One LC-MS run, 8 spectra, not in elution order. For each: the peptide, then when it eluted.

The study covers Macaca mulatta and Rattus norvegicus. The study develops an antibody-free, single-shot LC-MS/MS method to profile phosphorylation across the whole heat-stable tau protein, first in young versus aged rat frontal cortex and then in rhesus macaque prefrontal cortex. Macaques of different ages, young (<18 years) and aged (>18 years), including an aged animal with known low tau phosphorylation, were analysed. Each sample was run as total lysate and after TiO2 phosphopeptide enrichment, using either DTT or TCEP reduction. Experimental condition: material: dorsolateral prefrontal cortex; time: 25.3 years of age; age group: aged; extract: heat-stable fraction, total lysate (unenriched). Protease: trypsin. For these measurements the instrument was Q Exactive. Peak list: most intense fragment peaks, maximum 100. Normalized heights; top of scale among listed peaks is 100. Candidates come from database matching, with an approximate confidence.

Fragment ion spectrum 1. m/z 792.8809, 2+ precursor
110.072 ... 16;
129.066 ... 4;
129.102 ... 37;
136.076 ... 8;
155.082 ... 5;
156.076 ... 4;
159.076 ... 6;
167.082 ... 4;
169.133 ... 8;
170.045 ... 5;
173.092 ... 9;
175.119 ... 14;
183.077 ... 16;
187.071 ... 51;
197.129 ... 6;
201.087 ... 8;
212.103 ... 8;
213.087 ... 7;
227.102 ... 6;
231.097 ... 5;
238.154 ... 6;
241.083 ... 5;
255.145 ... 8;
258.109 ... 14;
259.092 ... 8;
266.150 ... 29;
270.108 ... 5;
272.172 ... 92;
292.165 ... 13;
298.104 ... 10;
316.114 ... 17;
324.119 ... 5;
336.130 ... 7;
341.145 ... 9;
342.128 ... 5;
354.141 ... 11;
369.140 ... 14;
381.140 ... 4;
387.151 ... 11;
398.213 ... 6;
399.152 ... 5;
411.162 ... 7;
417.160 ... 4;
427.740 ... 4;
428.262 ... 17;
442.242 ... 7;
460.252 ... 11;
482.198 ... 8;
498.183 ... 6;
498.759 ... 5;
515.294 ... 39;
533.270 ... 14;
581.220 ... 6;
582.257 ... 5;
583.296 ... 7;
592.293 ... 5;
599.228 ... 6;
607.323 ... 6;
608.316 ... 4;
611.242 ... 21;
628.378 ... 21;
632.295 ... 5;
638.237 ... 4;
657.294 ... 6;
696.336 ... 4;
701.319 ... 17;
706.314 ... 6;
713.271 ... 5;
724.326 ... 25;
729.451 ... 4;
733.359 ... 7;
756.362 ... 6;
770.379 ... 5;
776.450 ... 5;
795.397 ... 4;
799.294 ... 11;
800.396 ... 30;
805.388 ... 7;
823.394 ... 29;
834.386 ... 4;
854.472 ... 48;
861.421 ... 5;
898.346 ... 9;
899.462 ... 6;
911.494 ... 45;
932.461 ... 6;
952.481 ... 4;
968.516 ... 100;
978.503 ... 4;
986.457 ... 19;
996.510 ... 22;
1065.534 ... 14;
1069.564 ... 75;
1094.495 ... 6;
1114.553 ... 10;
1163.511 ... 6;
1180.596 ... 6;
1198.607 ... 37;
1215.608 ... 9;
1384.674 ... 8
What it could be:
  EAGEETGGPELSGVPR	99%
Peaks accounted for: 175.119 = y1 | 272.172 = y2 | 428.262 = y4 | 515.294 = y5 | 628.378 = y6 | 854.472 = y8 | 427.740 = y8++ | 911.494 = y9 | 968.516 = y10 | 1069.564 = y11 | 1198.607 = y12 | 1384.674 = y14 | 201.087 = b2 | 258.109 = b3 | 387.151 = b4 | 255.145 = y2-NH3 | 1180.596 = y12-H2O | 183.077 = b2-H2O | 369.140 = b4-H2O | 498.183 = b5-H2O | 599.228 = b6-H2O | 713.271 = b8-H2O | 173.092 = a2 | 129.066 = AG internal | 155.082 = GP internal | 159.076 = TG internal | 169.133 = VP-CO internal | 187.071 = GE internal | 197.129 = VP internal | 212.103 = GGP internal | 213.087 = ET-H2O internal | 227.102 = PE internal | 231.097 = ET internal | 241.083 = EE-H2O internal | 259.092 = EE internal | 298.104 = GEE-H2O internal | 316.114 = GEE internal | 341.145 = GGPE internal | 417.160 = GEET internal
tR = 71.8 min

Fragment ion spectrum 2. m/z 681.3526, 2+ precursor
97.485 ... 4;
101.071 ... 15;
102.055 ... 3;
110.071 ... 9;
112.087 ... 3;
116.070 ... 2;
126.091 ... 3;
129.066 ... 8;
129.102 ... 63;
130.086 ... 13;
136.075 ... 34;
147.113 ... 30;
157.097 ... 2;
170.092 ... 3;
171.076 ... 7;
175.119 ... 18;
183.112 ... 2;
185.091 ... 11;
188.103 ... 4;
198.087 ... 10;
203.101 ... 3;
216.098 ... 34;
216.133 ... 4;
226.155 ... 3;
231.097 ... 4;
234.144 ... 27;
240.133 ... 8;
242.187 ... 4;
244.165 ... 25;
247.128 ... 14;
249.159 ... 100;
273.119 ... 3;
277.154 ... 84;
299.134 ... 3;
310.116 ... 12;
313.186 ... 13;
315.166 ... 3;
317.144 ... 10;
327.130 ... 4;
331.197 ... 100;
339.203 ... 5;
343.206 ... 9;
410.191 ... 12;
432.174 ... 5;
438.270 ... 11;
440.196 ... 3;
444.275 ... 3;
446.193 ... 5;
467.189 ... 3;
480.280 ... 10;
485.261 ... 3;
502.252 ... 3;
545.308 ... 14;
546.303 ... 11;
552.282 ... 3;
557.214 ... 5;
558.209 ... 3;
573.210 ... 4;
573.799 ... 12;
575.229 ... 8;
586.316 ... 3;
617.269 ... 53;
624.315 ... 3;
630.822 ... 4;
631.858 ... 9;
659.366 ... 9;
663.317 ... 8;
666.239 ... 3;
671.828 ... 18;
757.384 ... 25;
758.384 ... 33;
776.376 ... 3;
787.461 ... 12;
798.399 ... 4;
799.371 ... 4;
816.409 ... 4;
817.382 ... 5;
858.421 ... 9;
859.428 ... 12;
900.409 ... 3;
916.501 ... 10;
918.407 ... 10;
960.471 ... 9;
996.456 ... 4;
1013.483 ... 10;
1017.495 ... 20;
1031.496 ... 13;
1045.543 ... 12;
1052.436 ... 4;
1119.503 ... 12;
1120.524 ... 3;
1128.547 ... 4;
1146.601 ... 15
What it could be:
  TNTEEKNTLPSK	90%
Peaks accounted for: 147.113 = y1 | 234.144 = y2 | 331.197 = y3 | 444.275 = y4 | 659.366 = y6 | 787.461 = y7 | 916.501 = y8 | 1045.543 = y9 | 1146.601 = y10 | 573.799 = y10++ | 630.822 = y11++ | 216.098 = b2 | 317.144 = b3 | 446.193 = b4 | 575.229 = b5 | 817.382 = b7 | 918.407 = b8 | 1031.496 = b9 | 1128.547 = b10 | 129.102 = y1-H2O | 130.086 = y1-NH3 | 216.133 = y2-H2O | 313.186 = y3-H2O | 198.087 = b2-H2O | 299.134 = b3-H2O | 557.214 = b5-H2O | 558.209 = b5-NH3 | 799.371 = b7-H2O | 900.409 = b8-H2O | 1013.483 = b9-H2O | 188.103 = a2 | 102.055 = E immonium
tR = 31.0 min

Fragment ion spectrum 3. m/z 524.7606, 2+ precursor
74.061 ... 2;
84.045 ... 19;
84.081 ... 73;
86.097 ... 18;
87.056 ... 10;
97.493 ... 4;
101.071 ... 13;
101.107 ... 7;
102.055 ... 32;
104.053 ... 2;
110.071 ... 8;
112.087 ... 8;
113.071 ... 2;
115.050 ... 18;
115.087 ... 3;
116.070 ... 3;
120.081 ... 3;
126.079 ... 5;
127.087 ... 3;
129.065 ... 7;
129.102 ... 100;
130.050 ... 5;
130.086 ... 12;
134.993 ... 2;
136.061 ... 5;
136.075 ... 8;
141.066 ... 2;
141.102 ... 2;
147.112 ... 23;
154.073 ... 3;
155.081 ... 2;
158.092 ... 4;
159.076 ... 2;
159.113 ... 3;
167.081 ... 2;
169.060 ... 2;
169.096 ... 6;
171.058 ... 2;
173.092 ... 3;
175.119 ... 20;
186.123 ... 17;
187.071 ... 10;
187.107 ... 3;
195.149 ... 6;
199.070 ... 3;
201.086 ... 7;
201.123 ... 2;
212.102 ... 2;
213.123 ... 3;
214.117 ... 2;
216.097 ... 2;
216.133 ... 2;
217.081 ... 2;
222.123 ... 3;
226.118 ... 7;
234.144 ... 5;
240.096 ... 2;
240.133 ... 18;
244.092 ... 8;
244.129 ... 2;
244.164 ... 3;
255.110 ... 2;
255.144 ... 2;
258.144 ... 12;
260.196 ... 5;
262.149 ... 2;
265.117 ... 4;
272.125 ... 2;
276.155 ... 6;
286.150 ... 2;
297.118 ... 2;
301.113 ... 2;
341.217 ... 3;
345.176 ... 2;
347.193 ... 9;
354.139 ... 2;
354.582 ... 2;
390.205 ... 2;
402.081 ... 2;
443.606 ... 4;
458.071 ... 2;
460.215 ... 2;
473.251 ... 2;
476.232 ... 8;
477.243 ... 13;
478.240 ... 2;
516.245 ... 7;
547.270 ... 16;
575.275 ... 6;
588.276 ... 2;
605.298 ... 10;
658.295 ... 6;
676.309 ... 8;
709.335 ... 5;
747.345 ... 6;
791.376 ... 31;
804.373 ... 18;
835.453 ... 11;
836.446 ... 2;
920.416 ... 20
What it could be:
  KEWQSSQR	99%
Peaks accounted for: 175.119 = y1 | 390.205 = y3 | 477.243 = y4 | 605.298 = y5 | 791.376 = y6 | 920.416 = y7 | 258.144 = b2 | 158.092 = y1-NH3 | 286.150 = y2-NH3 | 460.215 = y4-NH3 | 588.276 = y5-NH3 | 240.133 = b2-H2O | 101.107 = a1 | 516.245 = prec-NH3++ | 84.045 = E-H2O immonium | 84.081 = K-NH3 immonium | 101.071 = Q immonium | 102.055 = E immonium | 112.087 = R-NH3 immonium
Apparently also in the isolation window: GGEGAEAEAEK, charge 2, m/z 524.23; its peaks: 115.050 = b2 | 147.112 = y1 | 244.092 = b3 | 276.155 = y2 | 301.113 = b4 | 347.193 = y3 | 476.232 = y4 | 547.270 = y5 | 676.309 = y6 | 747.345 = y7 | 804.373 = y8
tR = 28.9 min

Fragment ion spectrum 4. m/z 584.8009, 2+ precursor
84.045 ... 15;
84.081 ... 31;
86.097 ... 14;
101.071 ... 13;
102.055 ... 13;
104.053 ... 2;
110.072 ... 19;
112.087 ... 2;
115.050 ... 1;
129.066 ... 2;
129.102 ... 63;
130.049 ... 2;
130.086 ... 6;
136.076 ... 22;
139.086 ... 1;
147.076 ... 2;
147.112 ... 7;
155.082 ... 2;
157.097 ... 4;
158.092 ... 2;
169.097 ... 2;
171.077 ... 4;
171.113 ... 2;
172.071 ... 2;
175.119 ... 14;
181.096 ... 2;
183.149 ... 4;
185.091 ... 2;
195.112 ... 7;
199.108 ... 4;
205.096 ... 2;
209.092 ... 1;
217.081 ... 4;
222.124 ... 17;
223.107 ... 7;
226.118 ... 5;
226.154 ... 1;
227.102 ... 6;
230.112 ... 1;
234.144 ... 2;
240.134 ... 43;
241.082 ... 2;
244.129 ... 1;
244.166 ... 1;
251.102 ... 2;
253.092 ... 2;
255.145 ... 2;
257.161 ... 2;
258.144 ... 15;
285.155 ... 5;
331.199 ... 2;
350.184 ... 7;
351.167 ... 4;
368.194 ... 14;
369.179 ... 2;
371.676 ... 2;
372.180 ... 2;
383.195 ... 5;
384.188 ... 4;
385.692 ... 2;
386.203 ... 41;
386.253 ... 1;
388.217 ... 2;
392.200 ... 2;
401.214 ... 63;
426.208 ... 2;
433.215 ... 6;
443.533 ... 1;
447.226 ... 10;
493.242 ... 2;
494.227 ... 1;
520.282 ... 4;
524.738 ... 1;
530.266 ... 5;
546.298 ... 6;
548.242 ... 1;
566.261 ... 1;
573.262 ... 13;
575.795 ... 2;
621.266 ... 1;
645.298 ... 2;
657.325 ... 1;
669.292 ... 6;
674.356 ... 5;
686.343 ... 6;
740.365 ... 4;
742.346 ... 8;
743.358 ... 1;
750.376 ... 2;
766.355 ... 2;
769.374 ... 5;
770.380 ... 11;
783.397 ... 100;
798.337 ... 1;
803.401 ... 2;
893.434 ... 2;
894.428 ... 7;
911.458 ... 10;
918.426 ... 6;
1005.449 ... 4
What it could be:
  EKQPLGDPER	99%
Peaks accounted for: 175.119 = y1 | 401.214 = y3 | 573.262 = y5 | 686.343 = y6 | 783.397 = y7 | 392.200 = y7++ | 911.458 = y8 | 520.282 = y9++ | 258.144 = b2 | 386.203 = b3 | 158.092 = y1-NH3 | 384.188 = y3-NH3 | 383.195 = y7-H2O++ | 894.428 = y8-NH3 | 447.226 = y8-H2O++ | 240.134 = b2-H2O | 368.194 = b3-H2O | 369.179 = b3-NH3 | 750.376 = b7-H2O | 102.055 = a1 | 575.795 = prec-H2O++ | 171.113 = LG internal | 199.108 = PE-CO internal | 209.092 = PE-H2O internal | 226.118 = QP internal | 227.102 = PE internal | 257.161 = KQ internal | 84.045 = E-H2O immonium | 84.081 = K-NH3 immonium | 86.097 = L/I immonium | 101.071 = Q immonium | 112.087 = R-NH3 immonium
tR = 38.0 min

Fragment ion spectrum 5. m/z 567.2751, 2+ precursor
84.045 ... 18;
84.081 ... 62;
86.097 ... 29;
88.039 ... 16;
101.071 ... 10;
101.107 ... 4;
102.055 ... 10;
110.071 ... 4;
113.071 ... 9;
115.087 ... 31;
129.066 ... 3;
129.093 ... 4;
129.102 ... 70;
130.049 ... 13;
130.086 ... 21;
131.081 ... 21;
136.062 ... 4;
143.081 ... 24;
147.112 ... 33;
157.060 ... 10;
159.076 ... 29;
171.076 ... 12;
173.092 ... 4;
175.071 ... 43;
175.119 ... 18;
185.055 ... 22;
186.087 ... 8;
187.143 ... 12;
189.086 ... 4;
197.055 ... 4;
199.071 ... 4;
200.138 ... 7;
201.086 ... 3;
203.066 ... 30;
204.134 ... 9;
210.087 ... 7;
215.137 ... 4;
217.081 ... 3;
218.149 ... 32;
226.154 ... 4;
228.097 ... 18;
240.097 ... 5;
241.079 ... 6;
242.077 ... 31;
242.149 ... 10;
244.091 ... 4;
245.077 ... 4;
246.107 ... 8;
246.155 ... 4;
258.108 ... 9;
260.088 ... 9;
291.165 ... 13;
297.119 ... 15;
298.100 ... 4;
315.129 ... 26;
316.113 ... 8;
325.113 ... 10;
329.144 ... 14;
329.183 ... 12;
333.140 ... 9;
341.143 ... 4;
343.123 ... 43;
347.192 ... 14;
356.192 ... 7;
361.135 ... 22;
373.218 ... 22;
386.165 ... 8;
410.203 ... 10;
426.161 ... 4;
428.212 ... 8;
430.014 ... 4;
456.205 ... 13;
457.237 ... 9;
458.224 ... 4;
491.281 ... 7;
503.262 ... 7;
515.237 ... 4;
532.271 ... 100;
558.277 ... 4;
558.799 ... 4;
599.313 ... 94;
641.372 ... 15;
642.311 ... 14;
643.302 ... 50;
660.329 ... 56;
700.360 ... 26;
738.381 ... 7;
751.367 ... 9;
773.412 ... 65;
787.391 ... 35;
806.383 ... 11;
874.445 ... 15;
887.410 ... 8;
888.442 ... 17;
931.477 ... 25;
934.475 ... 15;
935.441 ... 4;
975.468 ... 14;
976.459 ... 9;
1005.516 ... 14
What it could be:
  DSGTLQGQEAK	99%
Peaks accounted for: 147.112 = y1 | 218.149 = y2 | 347.192 = y3 | 532.271 = y5 | 660.329 = y6 | 773.412 = y7 | 931.477 = y9 | 203.066 = b2 | 260.088 = b3 | 361.135 = b4 | 129.102 = y1-H2O | 130.086 = y1-NH3 | 200.138 = y2-H2O | 329.183 = y3-H2O | 457.237 = y4-H2O | 458.224 = y4-NH3 | 643.302 = y6-NH3 | 185.055 = b2-H2O | 242.077 = b3-H2O | 343.123 = b4-H2O | 456.205 = b5-H2O | 88.039 = a1 | 175.071 = a2 | 333.140 = a4 | 131.081 = GT-CO internal | 159.076 = GT internal | 173.092 = EA-CO internal | 186.087 = QG internal | 187.143 = TL-CO internal | 201.086 = EA internal | 215.137 = TL internal | 228.097 = SGT-H2O internal | 240.097 = QE-H2O internal | 242.149 = LQ internal | 246.107 = SGT internal | 258.108 = QE internal | 297.119 = GQE-H2O internal | 315.129 = GQE internal | 329.144 = QEA internal | 386.165 = GQEA internal | 84.045 = E-H2O immonium | 84.081 = K-NH3 immonium | 86.097 = L/I immonium | 101.071 = Q immonium | 101.107 = K immonium | 102.055 = E immonium
tR = 27.8 min

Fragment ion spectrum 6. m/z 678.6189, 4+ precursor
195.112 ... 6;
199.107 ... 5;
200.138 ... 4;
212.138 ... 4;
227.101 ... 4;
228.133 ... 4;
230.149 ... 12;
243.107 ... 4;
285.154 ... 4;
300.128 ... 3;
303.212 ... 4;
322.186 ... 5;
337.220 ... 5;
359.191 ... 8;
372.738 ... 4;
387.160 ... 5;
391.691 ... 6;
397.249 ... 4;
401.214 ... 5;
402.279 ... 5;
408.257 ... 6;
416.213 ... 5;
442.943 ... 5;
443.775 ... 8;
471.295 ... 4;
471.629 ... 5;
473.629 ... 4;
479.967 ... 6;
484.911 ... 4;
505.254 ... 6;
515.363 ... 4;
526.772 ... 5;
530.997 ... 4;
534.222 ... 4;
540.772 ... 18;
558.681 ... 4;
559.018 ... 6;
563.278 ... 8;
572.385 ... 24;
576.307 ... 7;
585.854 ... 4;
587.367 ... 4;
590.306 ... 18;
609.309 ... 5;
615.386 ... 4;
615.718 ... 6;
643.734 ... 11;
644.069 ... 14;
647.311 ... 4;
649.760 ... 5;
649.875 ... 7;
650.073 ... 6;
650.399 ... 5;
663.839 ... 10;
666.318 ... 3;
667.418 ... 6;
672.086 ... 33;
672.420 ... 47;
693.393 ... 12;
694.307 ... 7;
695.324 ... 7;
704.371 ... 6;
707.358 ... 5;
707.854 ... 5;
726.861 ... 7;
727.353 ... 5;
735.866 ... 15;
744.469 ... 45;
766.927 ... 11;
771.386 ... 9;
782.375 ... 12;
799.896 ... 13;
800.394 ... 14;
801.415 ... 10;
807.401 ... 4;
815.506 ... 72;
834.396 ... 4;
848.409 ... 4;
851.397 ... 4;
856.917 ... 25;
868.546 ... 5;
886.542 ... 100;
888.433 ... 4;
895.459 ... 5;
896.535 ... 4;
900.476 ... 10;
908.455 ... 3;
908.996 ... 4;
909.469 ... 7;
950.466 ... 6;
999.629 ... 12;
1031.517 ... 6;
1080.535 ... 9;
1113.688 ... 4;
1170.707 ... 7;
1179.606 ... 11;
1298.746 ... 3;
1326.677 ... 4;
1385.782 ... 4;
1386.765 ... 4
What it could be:
  TKEQASHLGGAVFSGAGNIAAATGLVKR	99%
Peaks accounted for: 303.212 = y2 | 402.279 = y3 | 515.363 = y4 | 572.385 = y5 | 337.220 = y6++ | 744.469 = y7 | 372.738 = y7++ | 815.506 = y8 | 408.257 = y8++ | 886.542 = y9 | 443.775 = y9++ | 999.629 = y10 | 585.854 = y12++ | 1298.746 = y14 | 649.875 = y14++ | 1385.782 = y15 | 693.393 = y15++ | 766.927 = y16++ | 908.996 = y20++ | 230.149 = b2 | 359.191 = b3 | 782.375 = b7 | 391.691 = b7++ | 895.459 = b8 | 505.254 = b10++ | 1080.535 = b11 | 540.772 = b11++ | 1179.606 = b12 | 590.306 = b12++ | 1326.677 = b13 | 663.839 = b13++ | 707.358 = b14++ | 735.866 = b15++ | 771.386 = b16++ | 799.896 = b17++ | 856.917 = b18++ | 609.309 = b19+++ | 212.138 = b2-H2O | 726.861 = b15-H2O++ | 727.353 = b15-NH3++ | 848.409 = b18-NH3++ | 200.138 = NI-CO internal | 228.133 = NI internal | 243.107 = AGN internal | 285.154 = GNI internal | 300.128 = GAGN internal | 707.854 = b14++ iso1 | 800.394 = b17++ iso1
tR = 155.5 min

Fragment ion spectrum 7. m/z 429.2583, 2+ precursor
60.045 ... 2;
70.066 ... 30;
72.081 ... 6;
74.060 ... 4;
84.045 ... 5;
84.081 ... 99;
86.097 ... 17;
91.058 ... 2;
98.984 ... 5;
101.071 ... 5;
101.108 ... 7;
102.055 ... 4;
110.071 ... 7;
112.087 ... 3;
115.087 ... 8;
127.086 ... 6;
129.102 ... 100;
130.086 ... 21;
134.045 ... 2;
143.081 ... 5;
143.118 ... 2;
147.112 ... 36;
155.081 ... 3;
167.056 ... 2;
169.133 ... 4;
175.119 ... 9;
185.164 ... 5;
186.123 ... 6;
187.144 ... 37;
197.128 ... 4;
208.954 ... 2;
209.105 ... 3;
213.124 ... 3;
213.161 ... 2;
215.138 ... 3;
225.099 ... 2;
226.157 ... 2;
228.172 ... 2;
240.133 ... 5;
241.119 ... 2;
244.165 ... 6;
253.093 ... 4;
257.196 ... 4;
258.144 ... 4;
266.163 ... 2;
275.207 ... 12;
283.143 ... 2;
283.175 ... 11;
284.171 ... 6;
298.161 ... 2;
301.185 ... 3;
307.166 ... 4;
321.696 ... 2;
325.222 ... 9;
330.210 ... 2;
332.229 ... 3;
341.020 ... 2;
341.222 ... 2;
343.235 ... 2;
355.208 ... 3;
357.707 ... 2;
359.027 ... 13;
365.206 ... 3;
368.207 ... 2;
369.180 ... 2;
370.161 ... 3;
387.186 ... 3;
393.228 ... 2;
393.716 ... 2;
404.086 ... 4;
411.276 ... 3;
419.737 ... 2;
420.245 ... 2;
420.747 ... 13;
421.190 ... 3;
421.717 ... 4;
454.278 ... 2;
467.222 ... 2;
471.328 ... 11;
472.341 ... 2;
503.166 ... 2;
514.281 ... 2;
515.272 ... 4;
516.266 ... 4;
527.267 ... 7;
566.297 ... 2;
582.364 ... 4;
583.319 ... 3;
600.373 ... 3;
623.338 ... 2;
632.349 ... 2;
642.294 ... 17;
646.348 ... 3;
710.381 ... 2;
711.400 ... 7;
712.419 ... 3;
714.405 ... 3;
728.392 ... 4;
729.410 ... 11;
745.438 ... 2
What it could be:
  KEEPVKK	99%
Peaks accounted for: 147.112 = y1 | 275.207 = y2 | 471.328 = y4 | 600.373 = y5 | 729.410 = y6 | 365.206 = y6++ | 258.144 = b2 | 387.186 = b3 | 711.400 = b6 | 129.102 = y1-H2O | 130.086 = y1-NH3 | 257.196 = y2-H2O | 582.364 = y5-H2O | 240.133 = b2-H2O | 241.119 = b2-NH3 | 369.180 = b3-H2O | 370.161 = b3-NH3 | 101.108 = a1 | 420.747 = prec-NH3++ | 325.222 = PVK internal | 70.066 = P immonium | 72.081 = V immonium | 84.045 = E-H2O immonium | 84.081 = K-NH3 immonium | 102.055 = E immonium
tR = 18.2 min

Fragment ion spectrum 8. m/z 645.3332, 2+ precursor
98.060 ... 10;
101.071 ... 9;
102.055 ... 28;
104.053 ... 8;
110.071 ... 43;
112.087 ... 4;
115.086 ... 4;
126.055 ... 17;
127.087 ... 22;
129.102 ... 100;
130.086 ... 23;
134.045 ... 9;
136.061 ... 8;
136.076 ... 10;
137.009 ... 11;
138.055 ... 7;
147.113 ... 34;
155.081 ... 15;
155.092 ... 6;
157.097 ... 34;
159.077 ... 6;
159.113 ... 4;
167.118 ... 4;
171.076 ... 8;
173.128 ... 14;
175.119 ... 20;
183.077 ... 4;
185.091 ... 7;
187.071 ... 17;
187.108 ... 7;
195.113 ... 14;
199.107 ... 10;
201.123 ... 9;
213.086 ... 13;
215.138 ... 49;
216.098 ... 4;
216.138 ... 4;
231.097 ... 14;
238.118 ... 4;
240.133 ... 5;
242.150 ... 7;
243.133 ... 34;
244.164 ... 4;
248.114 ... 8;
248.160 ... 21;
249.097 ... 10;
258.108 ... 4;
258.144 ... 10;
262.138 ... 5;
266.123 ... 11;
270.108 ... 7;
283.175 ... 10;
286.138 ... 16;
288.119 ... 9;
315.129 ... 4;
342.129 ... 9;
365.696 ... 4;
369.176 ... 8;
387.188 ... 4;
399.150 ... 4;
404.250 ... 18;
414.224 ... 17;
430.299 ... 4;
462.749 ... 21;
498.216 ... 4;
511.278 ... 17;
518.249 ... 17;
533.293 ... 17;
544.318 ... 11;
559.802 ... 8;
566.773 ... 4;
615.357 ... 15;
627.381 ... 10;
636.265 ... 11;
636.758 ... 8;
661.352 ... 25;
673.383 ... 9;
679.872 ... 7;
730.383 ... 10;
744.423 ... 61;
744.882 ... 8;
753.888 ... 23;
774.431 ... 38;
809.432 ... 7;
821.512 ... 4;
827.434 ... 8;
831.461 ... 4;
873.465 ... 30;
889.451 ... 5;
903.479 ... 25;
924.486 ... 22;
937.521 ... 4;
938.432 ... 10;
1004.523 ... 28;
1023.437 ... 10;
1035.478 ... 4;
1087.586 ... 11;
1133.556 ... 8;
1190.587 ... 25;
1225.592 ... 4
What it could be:
  VGETELQEGVTK	99%
Peaks accounted for: 147.113 = y1 | 248.160 = y2 | 404.250 = y4 | 533.293 = y5 | 661.352 = y6 | 774.431 = y7 | 903.479 = y8 | 1004.523 = y9 | 1133.556 = y10 | 1190.587 = y11 | 157.097 = b2 | 286.138 = b3 | 387.188 = b4 | 130.086 = y1-NH3 | 369.176 = b4-H2O | 498.216 = b5-H2O | 129.102 = a2 | 258.144 = a3 | 270.108 = GET-H2O internal | 288.119 = GET internal | 315.129 = QEG internal | 101.071 = Q immonium | 102.055 = E immonium
tR = 57.0 min